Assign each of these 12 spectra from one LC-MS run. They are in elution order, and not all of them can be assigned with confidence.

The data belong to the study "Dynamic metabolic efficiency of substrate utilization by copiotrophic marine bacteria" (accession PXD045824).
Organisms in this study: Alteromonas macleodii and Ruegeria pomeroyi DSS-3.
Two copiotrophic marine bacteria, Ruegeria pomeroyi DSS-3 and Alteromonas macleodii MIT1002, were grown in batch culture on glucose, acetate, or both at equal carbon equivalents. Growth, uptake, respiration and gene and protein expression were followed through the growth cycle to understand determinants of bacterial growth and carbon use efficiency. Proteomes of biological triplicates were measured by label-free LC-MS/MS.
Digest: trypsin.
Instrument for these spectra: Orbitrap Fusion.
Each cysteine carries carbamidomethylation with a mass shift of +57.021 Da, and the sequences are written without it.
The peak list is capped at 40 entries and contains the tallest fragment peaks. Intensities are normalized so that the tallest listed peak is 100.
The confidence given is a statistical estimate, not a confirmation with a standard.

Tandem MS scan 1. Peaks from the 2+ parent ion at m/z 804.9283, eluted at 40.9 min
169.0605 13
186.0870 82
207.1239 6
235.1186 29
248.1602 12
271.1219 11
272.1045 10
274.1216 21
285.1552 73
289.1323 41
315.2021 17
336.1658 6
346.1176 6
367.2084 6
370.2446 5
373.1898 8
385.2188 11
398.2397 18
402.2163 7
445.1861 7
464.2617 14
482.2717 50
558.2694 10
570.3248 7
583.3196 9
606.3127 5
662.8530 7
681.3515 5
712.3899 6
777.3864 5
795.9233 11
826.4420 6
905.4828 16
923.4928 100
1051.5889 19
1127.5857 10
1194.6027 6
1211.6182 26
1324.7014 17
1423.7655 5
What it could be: {"GQVLCKPGSVTPHTK": 0.99}
Modified residues: only the fixed ones; Elemental formula: C69H117N21O21S; Calculated mass: 1607.8454 Da; Measured neutral mass: 1607.842 Da
Peak identities:
923.4928  y9
186.0870  b2
285.1552  b3
482.2717  y4
289.1323  int(CK)
235.1186  int(PH)
1211.6182  y11
274.1216  int(LC)
1051.5889  y10
398.2397  b4
1324.7014  y12
905.4828  y9-H2O
464.2617  y4-H2O
169.0605  b2-NH3
248.1602  y2
385.2188  y3
795.9233  prec-H2O²⁺
558.2694  b5
1127.5857  b11
583.3196  y5
373.1898  int(VLC)
662.8530  y12²⁺
402.2163  int(LCK)
826.4420  y8
336.1658  int(TPH)
712.3899  y13²⁺
367.2084  y3-H2O
207.1239  int(PH-CO)
1194.6027  y11-NH3
606.3127  y11²⁺
1423.7655  y13
681.3515  b13²⁺
370.2446  a4

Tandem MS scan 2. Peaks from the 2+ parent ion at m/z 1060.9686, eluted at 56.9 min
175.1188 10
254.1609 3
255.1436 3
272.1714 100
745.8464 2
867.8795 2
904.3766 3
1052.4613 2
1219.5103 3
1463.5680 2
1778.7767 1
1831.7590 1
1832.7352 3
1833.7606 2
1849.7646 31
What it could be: {"AVTDEDLSDRYHTACDPR": 0.60}
Measured neutral mass: 2119.923 Da
Peak identities:
272.1714  y2
1849.7646  b16
175.1188  y1
255.1436  y2-NH3
1832.7352  b16-NH3
254.1609  y2-H2O
745.8464  y12²⁺
867.8795  b15²⁺
1052.4613  prec-NH3²⁺
1831.7590  b16-H2O

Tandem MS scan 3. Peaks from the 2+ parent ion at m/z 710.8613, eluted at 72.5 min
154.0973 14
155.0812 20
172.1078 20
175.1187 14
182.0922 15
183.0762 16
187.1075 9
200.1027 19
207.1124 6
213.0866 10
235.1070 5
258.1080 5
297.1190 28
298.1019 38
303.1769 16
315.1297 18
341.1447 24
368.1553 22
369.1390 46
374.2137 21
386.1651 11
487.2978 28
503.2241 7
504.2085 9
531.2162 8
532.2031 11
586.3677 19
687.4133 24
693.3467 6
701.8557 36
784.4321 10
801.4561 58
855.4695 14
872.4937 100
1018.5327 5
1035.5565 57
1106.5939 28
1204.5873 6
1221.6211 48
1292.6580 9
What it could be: {"QADAYANTVLAGAR": 0.99}
Modified residues: none; Elemental formula: C60H97N19O21; Calculated mass: 1419.7106 Da; Measured neutral mass: 1419.708 Da
Peak identities:
872.4937  y9
801.4561  y8
1035.5565  y10
1221.6211  y12
369.1390  b4-NH3
298.1019  b3-NH3
701.8557  prec-H2O²⁺
297.1190  b3-H2O
1106.5939  y11
487.2978  y5
687.4133  y7
368.1553  b4-H2O
374.2137  y4
172.1078  a2
586.3677  y6
200.1027  b2
315.1297  b3
303.1769  y3
183.0762  b2-NH3
182.0922  b2-H2O
855.4695  y9-NH3
175.1187  y1
532.2031  b5-NH3
386.1651  b4
784.4321  y8-NH3
1292.6580  y13
531.2162  b5-H2O
1204.5873  y12-NH3
207.1124  int(AY-CO)
1018.5327  y10-NH3
258.1080  int(ADA)
235.1070  int(AY)

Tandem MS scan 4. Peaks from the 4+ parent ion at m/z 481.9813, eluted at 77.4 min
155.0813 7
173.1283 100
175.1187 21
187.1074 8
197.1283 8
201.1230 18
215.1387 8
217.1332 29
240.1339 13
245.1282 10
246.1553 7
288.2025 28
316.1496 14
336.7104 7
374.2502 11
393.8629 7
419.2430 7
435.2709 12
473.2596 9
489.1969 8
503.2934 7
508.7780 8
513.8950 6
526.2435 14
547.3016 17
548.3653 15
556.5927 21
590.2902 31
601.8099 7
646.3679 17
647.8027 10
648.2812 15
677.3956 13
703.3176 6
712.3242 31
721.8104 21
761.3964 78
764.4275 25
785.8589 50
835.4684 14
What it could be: {"GSLPFEDERDFEEARK": 0.90}
Modified residues: none; Elemental formula: C83H125N23O30; Calculated mass: 1923.8963 Da; Measured neutral mass: 1923.896 Da
Peak identities:
761.3964  y6-H2O
785.8589  y12²⁺
590.2902  y9²⁺
712.3242  y11²⁺
556.5927  y13³⁺
240.1339  b3-H2O
374.2502  y3
647.8027  y10²⁺
489.1969  int(PFED)
503.2934  y4
393.8629  y9³⁺
703.3176  y11-H2O²⁺
Probable co-eluting peptide: SIDVQMLR, 2+, precursor 481.26. Ions: y1 175.1187, b2 201.1230, y2 288.2025, b3 316.1496, y3 419.2430, y4 547.3016, y5 646.3679

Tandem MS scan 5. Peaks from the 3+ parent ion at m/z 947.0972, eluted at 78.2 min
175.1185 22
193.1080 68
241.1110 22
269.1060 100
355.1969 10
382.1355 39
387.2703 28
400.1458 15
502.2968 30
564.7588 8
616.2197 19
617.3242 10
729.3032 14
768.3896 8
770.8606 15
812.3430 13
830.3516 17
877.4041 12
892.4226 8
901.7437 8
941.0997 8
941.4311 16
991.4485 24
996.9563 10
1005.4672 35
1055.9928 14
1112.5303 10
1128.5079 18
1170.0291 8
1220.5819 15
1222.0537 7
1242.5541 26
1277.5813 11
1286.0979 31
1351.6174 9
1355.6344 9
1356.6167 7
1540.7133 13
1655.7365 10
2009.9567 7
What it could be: {"HMMTDLTPEKDGQINHNMEDDVIR": 0.99}
Modified residues: none; Elemental formula: C116H187N35O42S3; Calculated mass: 2838.2735 Da; Measured neutral mass: 2838.270 Da
Peak identities:
269.1060  b2
382.1355  b3-H2O
1005.4672  y17²⁺
1286.0979  y22²⁺
502.2968  y4
387.2703  y3
1242.5541  y10
991.4485  y8
241.1110  a2
175.1185  y1
616.2197  b5
1128.5079  y9
830.3516  b7
941.4311  prec-H2O³⁺ 13C
400.1458  b3
770.8606  y13²⁺
1220.5819  y21²⁺
1055.9928  y18²⁺
729.3032  b6
812.3430  b7-H2O
1540.7133  y13
877.4041  y7
1277.5813  y22-NH3²⁺
1112.5303  y19²⁺
1655.7365  y14
996.9563  y17-NH3²⁺
617.3242  y5
355.1969  int(PEK)
1351.6174  y23²⁺
1355.6344  y11
892.4226  y15²⁺
941.0997  prec-H2O³⁺
564.7588  y9²⁺

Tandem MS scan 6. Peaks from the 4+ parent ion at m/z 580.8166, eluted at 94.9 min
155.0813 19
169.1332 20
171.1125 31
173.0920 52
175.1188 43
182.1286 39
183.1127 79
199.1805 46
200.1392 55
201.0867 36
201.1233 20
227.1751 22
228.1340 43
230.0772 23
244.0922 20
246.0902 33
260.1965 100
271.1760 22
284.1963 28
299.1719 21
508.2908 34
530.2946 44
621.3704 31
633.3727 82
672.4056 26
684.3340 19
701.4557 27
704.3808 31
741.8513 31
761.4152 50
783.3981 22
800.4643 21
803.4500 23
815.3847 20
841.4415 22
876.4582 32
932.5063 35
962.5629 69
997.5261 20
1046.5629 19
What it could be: {"QVAGGLLVQDKDVGHVDLTDLK": 0.90}
Modified residues: none; Elemental formula: C101H170N28O34; Calculated mass: 2319.2434 Da; Measured neutral mass: 2319.237 Da
Peak identities:
260.1965  y2
200.1392  a2
228.1340  b2
508.2908  b6-H2O
704.3808  y6
621.3704  b7-H2O
284.1963  int(GLL)
803.4500  y7
783.3981  y14-NH3²⁺
271.1760  a3
841.4415  y15²⁺
299.1719  b3
997.5261  y9

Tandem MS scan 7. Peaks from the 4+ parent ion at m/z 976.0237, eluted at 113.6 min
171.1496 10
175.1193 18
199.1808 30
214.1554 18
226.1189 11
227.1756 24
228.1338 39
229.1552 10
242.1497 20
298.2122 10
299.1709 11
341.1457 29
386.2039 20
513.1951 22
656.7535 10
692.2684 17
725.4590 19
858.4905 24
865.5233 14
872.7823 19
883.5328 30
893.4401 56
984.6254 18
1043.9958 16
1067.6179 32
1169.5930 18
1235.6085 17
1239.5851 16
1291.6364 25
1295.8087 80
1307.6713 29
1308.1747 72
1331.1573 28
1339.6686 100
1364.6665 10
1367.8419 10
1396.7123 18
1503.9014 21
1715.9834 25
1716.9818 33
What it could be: {"LLASLQVSAVQIPGADGDM(ox)TAMPDHAPTITTLRPGVLK": 0.45, "LLASLQVSAVQIPGADGDMTAM(ox)PDHAPTITTLRPGVLK": 0.40}
Same sequence; the site is what is uncertain.
Measured neutral mass: 3900.066 Da
Peak identities (best match):
1339.6686  y26²⁺
1295.8087  y12
1308.1747  y26-CH4SO²⁺ 13C
893.4401  y26³⁺
228.1338  int(QV)
1716.9818  y16 13C
199.1808  a2
883.5328  b9
341.1457  int(PGAD)
1307.6713  y26-CH4SO²⁺
1331.1573  y26-NH3²⁺
1715.9834  y16
858.4905  y16²⁺
227.1756  b2
513.1951  int(PGADGD)
1503.9014  y14
242.1497  int(LQ)
386.2039  int(QVSA)
725.4590  b7
214.1554  int(LQ-CO)
1169.5930  y22²⁺
984.6254  y9
865.5233  b9-H2O
226.1189  int(PGA)
299.1709  int(AVQ)
298.2122  b3

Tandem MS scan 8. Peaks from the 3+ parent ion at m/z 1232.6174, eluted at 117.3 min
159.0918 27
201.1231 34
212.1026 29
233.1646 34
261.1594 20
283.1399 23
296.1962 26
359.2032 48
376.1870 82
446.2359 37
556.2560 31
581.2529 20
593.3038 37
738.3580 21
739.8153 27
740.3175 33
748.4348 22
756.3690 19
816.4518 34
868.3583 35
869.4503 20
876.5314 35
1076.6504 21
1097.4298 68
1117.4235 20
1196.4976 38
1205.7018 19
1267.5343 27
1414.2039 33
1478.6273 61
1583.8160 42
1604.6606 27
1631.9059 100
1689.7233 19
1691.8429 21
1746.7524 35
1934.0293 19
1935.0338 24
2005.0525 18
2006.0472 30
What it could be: {"VTIGCGPAIYDADASTVASSQPSELETVKNNFLIK": 0.90}
Modified residues: only the fixed ones; Elemental formula: C161H259N41O56S; Calculated mass: 3694.8400 Da; Measured neutral mass: 3694.830 Da
Peak identities:
1631.9059  y14
876.5314  y7
201.1231  b2
816.4518  y14²⁺
1414.2039  y26²⁺
2006.0472  y18 13C
296.1962  b3-H2O
1935.0338  y17 13C
748.4348  y6
1691.8429  y32²⁺
1076.6504  y9
738.3580  b8-H2O
869.4503  b9
1934.0293  y17
756.3690  b8
1205.7018  y10
2005.0525  y18
Probable co-eluting peptide: FIDLPPGEEACFNDASWGPNPNAVNDCDFSPSR, 3+, precursor 1232.53. Ions: b2 261.1594, y3 359.2032, b3 376.1870, y4 446.2359, y5 593.3038, y7 868.3583, y9 1097.4298, y10 1196.4976, y11 1267.5343, y13 1478.6273, y15 1689.7233, y16 1746.7524

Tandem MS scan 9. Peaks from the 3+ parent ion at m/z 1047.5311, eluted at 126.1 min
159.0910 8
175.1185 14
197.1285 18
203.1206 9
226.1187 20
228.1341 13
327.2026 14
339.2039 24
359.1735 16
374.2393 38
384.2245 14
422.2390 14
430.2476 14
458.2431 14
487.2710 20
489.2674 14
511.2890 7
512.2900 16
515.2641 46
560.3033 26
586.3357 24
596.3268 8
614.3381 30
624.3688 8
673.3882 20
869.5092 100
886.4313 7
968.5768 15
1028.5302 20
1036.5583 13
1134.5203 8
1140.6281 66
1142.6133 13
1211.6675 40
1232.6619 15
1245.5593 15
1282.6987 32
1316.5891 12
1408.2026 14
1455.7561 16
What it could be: {"MVAGVGVPQLTAIM(ox)DCAQAAGDVPVIADGGIK": 0.90}
Modified residues: oxidation on M14; Elemental formula: C134H226N36O44S3; Calculated mass: 3139.5716 Da; Measured neutral mass: 3139.571 Da
Peak identities:
869.5092  y9
1140.6281  y12
515.2641  b6
1211.6675  y13
374.2393  y4
1282.6987  y14
614.3381  b7
560.3033  y6
586.3357  a7
339.2039  int(PQL)
673.3882  y7
226.1187  int(PQ)
487.2710  a6
197.1285  int(VP)
359.1735  b4
968.5768  y10
458.2431  b5
489.2674  y5
430.2476  a5
327.2026  int(VAGV)
228.1341  int(VAG)
1036.5583  b11-NH3
203.1206  a2
624.3688  int(PQLTAI)
596.3268  b7-H2O
511.2890  int(PQLTA)

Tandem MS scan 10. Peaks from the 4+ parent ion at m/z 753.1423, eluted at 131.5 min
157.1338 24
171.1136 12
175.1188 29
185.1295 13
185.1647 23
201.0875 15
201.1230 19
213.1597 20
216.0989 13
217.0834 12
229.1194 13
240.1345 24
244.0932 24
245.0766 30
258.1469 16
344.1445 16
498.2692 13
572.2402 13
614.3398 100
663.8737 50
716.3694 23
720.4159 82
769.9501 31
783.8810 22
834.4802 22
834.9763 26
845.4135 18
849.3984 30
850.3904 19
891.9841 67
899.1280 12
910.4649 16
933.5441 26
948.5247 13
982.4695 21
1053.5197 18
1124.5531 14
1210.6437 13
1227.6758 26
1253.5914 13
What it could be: {"ASVAENGLEDQIDEVLVPTEEVIEVRR": 0.90}
Modified residues: none; Elemental formula: C128H213N35O48; Calculated mass: 3008.5302 Da; Measured neutral mass: 3008.540 Da
Peak identities:
614.3398  y10²⁺
720.4159  y12²⁺
891.9841  y15²⁺
663.8737  y11²⁺
769.9501  y13²⁺
245.0766  int(ED)
175.1188  y1
834.9763  y14²⁺ 13C
1227.6758  y10
244.0932  int(EN)
240.1345  b3-H2O
834.4802  y14²⁺
201.1230  int(ID-CO)
258.1469  b3
344.1445  int(DEV)
201.0875  int(AE)
229.1194  int(ID)
1210.6437  y10-NH3
216.0989  int(EN-CO)
948.5247  y16²⁺
217.0834  int(ED-CO)
171.1136  int(VA)
Probable co-eluting peptide: IVNTAPMDLDQIMAEIEAAHEAGQDVAR, 4+, precursor 752.87. Ions: b2 213.1597, y7 716.3694, y8 845.4135, y9 982.4695, y11 1124.5531, y12 1253.5914

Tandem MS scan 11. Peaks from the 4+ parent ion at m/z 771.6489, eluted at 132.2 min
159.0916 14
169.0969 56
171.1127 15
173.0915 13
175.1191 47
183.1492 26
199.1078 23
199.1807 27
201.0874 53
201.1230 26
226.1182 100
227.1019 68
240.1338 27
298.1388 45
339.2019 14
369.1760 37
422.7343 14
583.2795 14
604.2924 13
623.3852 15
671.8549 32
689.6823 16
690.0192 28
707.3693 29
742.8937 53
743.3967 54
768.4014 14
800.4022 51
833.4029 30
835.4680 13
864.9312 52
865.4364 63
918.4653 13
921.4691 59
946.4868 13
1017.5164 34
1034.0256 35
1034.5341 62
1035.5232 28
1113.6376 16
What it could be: {"VPTVYGTDLAPQLEDAAAAAGLDVDEAVRR": 0.90}
Modified residues: none; Elemental formula: C133H215N37O47; Calculated mass: 3082.5571 Da; Measured neutral mass: 3082.566 Da
Peak identities:
865.4364  y17²⁺ 13C
1034.5341  y20²⁺ 13C
921.4691  y18²⁺
743.3967  y15²⁺ 13C
742.8937  y15²⁺
864.9312  y17²⁺
800.4022  y16²⁺
175.1191  y1
1034.0256  y20²⁺
1017.5164  b10
671.8549  y13²⁺
833.4029  b8
707.3693  y14²⁺
690.0192  y20³⁺ 13C
689.6823  y20³⁺
422.7343  y7²⁺
339.2019  int(PQL)
946.4868  b9

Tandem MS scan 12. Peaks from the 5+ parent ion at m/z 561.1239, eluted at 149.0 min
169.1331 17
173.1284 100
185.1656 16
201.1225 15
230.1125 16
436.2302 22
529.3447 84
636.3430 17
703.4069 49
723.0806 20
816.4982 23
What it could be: {"TVNAHIPVVGSVDKVLDQILSQVNKK": 0.60}
Measured neutral mass: 2800.583 Da
Peak identities:
173.1284  a2
703.4069  y6
816.4982  y7
436.2302  int(NAHI)
636.3430  b6
201.1225  b2